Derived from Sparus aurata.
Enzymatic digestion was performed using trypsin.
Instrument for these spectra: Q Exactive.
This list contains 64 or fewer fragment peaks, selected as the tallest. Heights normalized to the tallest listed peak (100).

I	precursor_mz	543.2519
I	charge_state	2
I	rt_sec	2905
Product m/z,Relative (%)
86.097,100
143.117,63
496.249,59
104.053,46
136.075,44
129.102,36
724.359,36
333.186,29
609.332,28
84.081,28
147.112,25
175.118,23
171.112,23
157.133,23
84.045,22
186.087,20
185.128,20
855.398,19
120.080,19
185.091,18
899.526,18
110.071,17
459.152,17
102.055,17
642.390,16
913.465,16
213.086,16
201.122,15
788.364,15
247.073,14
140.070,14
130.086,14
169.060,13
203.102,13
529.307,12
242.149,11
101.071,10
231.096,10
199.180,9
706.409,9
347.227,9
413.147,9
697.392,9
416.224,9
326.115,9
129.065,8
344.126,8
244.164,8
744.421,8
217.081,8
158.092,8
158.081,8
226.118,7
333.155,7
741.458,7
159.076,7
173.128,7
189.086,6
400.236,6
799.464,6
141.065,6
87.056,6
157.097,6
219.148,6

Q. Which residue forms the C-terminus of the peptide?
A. R = arginine.

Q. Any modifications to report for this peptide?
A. No, there is none to report.

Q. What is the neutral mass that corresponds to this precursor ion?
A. 1084.489 Da [(m/z − 1.00728) × 2].

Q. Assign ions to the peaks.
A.
m/z 86.097: immonium L/I
m/z 496.249: y4
m/z 104.053: immonium M
m/z 136.075: immonium Y
m/z 724.359: y6
m/z 333.186: y3
m/z 609.332: y5
m/z 175.118: y1
m/z 84.045: immonium E-H2O
m/z 855.398: y7
m/z 459.152: b4-H2O
m/z 102.055: a1
m/z 213.086: b2-H2O
m/z 247.073: int MD
m/z 203.102: a2
m/z 231.096: b2
m/z 344.126: b3-H2O
m/z 158.092: y1-NH3
m/z 159.076: int GT
m/z 141.065: int GT-H2O

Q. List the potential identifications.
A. ETMDIYGTR
Conf.: confident, 99%
Alternative assignments: n/a